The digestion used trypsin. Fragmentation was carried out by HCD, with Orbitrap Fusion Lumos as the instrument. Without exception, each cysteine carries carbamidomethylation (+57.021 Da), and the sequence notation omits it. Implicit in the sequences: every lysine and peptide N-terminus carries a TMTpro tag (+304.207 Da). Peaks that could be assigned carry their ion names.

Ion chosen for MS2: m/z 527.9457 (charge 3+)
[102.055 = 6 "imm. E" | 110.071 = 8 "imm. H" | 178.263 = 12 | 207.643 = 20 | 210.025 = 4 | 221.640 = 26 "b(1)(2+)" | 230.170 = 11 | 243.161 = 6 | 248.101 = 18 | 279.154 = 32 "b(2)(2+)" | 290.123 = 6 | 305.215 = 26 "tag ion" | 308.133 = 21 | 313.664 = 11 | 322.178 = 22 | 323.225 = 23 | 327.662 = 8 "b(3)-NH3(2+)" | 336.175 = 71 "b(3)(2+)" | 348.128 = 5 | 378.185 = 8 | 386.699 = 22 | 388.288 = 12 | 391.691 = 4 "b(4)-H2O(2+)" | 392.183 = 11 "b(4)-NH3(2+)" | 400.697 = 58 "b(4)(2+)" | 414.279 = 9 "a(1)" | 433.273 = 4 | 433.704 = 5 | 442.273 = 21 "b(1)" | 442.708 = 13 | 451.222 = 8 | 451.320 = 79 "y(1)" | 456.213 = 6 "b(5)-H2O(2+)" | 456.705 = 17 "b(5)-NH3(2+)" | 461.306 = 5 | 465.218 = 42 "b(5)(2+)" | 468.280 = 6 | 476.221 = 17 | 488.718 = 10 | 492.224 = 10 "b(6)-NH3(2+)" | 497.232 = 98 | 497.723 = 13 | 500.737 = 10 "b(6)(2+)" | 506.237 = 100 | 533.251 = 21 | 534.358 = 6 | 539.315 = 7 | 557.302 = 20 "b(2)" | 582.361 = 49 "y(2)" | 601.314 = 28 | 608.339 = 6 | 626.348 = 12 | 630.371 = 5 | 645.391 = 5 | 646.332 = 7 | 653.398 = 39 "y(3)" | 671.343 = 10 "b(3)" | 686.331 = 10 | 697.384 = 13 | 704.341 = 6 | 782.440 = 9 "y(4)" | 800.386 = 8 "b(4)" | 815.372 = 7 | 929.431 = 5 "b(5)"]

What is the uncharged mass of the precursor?
Result 1580.815 Da; calc: (m/z − 1.00728) × 3.

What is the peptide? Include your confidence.
HDNEEAMK - 99%

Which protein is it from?
6-phosphofructo-2-kinase/fructose-2,6-bisphosphatase 2 (Pfkfb2, P70265), residues 96 to 103 (other genes whose proteins hold it: 1).

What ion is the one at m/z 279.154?
m/z 279.154 corresponds to b(2)(2+), i.e. the first 2 residues (HD), charge 2+.